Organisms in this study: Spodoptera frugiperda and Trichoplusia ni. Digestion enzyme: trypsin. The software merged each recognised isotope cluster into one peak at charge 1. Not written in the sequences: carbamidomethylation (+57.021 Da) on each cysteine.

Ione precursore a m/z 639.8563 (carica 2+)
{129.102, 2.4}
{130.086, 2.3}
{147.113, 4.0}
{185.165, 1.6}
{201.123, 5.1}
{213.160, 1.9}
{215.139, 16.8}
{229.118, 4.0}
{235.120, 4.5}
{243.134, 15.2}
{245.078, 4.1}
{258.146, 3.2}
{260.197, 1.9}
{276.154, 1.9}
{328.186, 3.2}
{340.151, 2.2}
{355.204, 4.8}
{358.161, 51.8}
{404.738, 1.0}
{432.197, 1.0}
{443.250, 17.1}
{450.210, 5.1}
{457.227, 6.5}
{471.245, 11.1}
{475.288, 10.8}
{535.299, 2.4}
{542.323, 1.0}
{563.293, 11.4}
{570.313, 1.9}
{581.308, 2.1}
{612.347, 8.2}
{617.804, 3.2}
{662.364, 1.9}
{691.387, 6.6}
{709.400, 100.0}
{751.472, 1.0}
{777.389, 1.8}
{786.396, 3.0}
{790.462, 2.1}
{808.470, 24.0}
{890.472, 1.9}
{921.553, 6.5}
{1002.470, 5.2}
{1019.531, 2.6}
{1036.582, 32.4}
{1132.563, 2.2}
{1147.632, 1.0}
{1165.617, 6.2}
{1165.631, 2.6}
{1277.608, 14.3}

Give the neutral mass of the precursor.
1277.698 Da, from (m/z − 1.00728) × 2.

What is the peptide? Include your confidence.
LEDIVPHSQIK [high, 99%]

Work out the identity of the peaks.
709.40 is y6, 358.16 is b3, 1036.58 is y9, 808.47 is y7, 443.25 is a4, 215.14 is a2, 243.13 is b2, 563.29 is int(PHSQI), 471.25 is b4, 475.29 is y4, 612.35 is y5, 691.39 is y6-H2O, 921.55 is y8, 457.23 is int(EDIV), 1165.62 is y10, 450.21 is int(PHSQ), 201.12 is int(DI-CO), 355.20 is y6++, 235.12 is int(PH), 245.08 is int(ED), 229.12 is int(DI), 147.11 is y1, 328.19 is int(DIV), 129.10 is y1-H2O, 130.09 is y1-NH3, 340.15 is b3-H2O, 790.46 is y7-H2O, 213.16 is int(IV), 570.31 is b5, 260.20 is y2, 185.17 is int(IV-CO), 542.32 is a5, 404.74 is y7++

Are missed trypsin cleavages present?
Count: 0.

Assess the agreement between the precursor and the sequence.
Error in ppm: +0.1 (calculated m/z 639.8563).